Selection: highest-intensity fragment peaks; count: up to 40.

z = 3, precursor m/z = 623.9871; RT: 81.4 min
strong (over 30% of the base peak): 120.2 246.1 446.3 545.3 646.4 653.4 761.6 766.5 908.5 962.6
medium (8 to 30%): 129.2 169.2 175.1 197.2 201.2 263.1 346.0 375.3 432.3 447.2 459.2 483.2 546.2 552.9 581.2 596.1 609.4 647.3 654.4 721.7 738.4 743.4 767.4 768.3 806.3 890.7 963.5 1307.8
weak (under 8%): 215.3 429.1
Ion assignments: y1 +R at 175.1, y2 +A at 246.1, y3 +E at 375.3, y4 +A at 446.3, y5 +V at 545.3, y6 +T at 646.4, y7 +D at 761.6, y8 +F at 908.5, y10 2+ +PV at 552.9, y11 2+ +L at 609.4, b4 at 346.0, b5 +H at 483.2, b6 +L at 596.1, b7 +G at 653.4, b8 +L at 766.5, b9 2+ +P at 432.3, b10 +V at 962.6, y4-NH3 at 429.1, y7-H2O at 743.4, b13-H2O at 1307.8, a8 at 738.4, immonium F at 120.2, y4 13C at 447.2, y5 13C at 546.2, y6 13C at 647.3, b7 13C at 654.4, b8 13C at 767.4, b10 13C at 963.5
Rank 1: [+43.0058]-GGSTHLGLPVFDTVAEAR (moderate)

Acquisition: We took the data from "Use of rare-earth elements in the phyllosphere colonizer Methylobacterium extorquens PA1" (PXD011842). Source species: Methylorubrum extorquens PA1. The sample: strain: PA1; material: bacterial cells. Protease: trypsin. Spectra from Orbitrap Fusion, fragmentation method HCD. Expect fragment mass errors of up to 0.5 m/z.